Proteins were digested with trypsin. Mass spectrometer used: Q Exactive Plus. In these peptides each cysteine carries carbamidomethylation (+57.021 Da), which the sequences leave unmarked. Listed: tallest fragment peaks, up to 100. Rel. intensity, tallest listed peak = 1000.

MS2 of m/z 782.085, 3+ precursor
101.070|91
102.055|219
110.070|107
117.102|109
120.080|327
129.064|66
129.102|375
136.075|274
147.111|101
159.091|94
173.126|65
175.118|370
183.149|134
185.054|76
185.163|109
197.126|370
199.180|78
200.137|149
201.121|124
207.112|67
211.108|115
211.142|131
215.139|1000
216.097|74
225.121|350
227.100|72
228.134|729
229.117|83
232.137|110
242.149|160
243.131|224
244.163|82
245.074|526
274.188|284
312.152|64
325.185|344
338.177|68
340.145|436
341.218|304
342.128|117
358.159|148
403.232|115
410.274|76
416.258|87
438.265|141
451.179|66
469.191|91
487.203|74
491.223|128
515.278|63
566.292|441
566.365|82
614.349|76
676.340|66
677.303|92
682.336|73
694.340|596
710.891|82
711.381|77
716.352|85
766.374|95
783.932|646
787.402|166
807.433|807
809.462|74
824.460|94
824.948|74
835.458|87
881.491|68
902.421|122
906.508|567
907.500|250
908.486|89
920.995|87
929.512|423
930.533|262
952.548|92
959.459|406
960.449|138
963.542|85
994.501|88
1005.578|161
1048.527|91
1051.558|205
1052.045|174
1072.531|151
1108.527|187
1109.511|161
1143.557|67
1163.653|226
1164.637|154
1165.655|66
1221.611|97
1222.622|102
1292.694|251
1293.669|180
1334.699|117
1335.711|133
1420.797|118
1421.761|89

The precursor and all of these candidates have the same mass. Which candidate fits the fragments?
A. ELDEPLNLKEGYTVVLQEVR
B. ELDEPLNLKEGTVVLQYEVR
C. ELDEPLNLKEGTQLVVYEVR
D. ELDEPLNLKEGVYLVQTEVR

B

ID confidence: very high
Peak assignments: {"101.07": "imm(Q)", "102.06": "a1", "136.08": "imm(Y)", "173.13": "int(TV-CO)", "175.12": "y1", "183.15": "int(PL-CO)", "200.14": "int(LN-CO)", "201.12": "int(TV)", "211.14": "int(PL)", "215.14": "a2", "225.12": "b2-H2O", "227.10": "int(EP)", "228.13": "int(LN)", "229.12": "int(LD)", "242.15": "int(LQ)", "243.13": "b2", "245.07": "int(DE)", "274.19": "y2", "325.19": "int(PLN)", "340.15": "b3-H2O", "341.22": "int(LNL)", "342.13": "int(DEP)", "358.16": "b3", "403.23": "y3", "469.19": "b4-H2O", "487.20": "b4", "566.29": "y4", "566.37": "int(PLNLK)", "676.34": "y5-H2O", "694.34": "y5", "710.89": "y12++", "807.43": "y6", "824.46": "y14++", "906.51": "y7", "921.00": "y16-NH3++", "929.51": "y16++", "1005.58": "y8", "1051.56": "y18++", "1163.65": "y10", "1221.61": "b11-NH3", "1222.62": "b11-NH3 isotope", "1292.69": "y11", "1420.80": "y12"}